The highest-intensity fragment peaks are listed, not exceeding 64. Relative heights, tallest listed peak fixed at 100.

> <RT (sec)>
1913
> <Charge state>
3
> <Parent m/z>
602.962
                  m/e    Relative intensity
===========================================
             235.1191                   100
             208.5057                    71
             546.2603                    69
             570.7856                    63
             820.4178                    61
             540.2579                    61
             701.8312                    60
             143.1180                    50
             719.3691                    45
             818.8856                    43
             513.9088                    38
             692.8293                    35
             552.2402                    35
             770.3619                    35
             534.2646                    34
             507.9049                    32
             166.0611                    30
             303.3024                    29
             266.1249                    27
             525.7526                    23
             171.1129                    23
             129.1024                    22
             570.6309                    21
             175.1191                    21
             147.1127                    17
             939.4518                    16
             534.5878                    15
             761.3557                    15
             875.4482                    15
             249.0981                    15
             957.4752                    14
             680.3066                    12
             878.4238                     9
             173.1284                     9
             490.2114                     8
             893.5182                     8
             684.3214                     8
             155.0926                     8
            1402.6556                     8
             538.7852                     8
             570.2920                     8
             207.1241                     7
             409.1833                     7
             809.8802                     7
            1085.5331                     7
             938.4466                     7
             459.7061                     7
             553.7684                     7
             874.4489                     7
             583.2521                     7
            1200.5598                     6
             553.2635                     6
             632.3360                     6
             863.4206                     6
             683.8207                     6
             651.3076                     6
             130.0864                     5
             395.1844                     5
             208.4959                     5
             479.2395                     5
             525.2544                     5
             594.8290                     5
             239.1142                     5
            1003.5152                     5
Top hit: AVPHTTDQHTSTNLER
Confidence in the match: very strong
PTMs: none
Formula: C74H119N25O28
Calculated mass: 1805.8656 Da
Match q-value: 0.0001
Residues the ladder does not order: A1-V2, T12-E15
Assigned peaks: 175.1191 y1, 632.3360 y5, 719.3691 y6, 820.4178 y7, 957.4752 y8, 479.2395 y8(2+), 1085.5331 y9, 1200.5598 y10, 651.3076 y11(2+), 1402.6556 y12, 701.8312 y12(2+), 770.3619 y13(2+), 513.9088 y13(3+), 818.8856 y14(2+), 546.2603 y14(3+), 171.1129 b2, 534.2646 y9-H2O(2+), 692.8293 y12-H2O(2+), 761.3557 y13-H2O(2+), 809.8802 y14-H2O(2+), 143.1180 a2, 552.2402 int PHTTD

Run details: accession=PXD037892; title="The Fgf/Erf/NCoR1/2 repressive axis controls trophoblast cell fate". Sampled organism(s): Mus musculus. Sample details: strain: TSGFP trophoblast stem cell line; material: trophoblast stem cells; genotype: Tbl1x-3xFlag overexpression; treatment: PD0325901; dose: 3 µM; extract: anti-FLAG co-immunoprecipitation of nuclear extract, on-bead digest; method: Q Exactive HF. The digest was prepared with trypsin. Fragmentation | HCD.